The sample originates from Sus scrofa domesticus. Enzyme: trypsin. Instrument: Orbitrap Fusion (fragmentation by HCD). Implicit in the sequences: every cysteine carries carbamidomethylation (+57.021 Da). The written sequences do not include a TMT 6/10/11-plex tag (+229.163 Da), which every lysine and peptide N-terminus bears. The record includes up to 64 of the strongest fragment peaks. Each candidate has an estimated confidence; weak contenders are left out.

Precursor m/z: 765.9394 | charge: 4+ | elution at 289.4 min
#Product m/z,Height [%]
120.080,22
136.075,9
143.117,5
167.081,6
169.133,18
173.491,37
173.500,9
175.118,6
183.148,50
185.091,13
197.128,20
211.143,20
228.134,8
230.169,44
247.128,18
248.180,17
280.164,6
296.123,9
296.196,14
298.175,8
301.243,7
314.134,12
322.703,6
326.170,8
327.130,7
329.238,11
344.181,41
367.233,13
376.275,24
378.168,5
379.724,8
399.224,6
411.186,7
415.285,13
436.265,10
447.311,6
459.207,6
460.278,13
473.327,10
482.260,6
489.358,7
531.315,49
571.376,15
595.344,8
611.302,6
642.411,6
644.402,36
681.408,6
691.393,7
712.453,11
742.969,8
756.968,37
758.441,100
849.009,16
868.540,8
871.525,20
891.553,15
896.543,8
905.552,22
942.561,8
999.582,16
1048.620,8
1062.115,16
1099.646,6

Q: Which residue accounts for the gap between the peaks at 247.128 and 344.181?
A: Between the peaks lies a gap of 97.053, matching proline (P), for which the residue mass is 97.053.

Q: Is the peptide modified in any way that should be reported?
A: Negative.

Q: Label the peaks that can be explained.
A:
y2 +ID 247.128
y3 +P 344.181
y4 +D 459.207
b1 +V 329.238
b2 +M 460.278
b3 +A 531.315
b4 +I 644.402
b5 +N 758.441
b6 +L 871.525
b7 +A 942.561
b8 +G 999.582
b11²⁺ +VGK 756.968
b13²⁺ +PS 849.009
b14²⁺ +L 905.552
b17²⁺ +PSE 1062.115
y3-H2O 326.170
b14-H2O²⁺ 896.543
a1 301.243
internal-PS-H2O 167.081
internal-PV-CO 169.133
internal-LP-CO 183.148
internal-PS 185.091
internal-PV 197.128
internal-LP 211.143
internal-IN 228.134
internal-PSL-H2O 280.164
internal-PSE-H2O 296.123
internal-PVV 296.196
internal-PSL 298.175
internal-PSE 314.134
internal-PVVA 367.233
internal-VALD 399.224
internal-PSEP 411.186
internal-GK 415.285
internal-PSLPS 482.260
internal-GVGK 571.376
internal-PVVALD 595.344
internal-PSLPSE 611.302
tag ion 230.169

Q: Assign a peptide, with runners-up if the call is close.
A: VMAINLAGVGKPSLPSEPVVALDPID
Estimated confidence: 0.99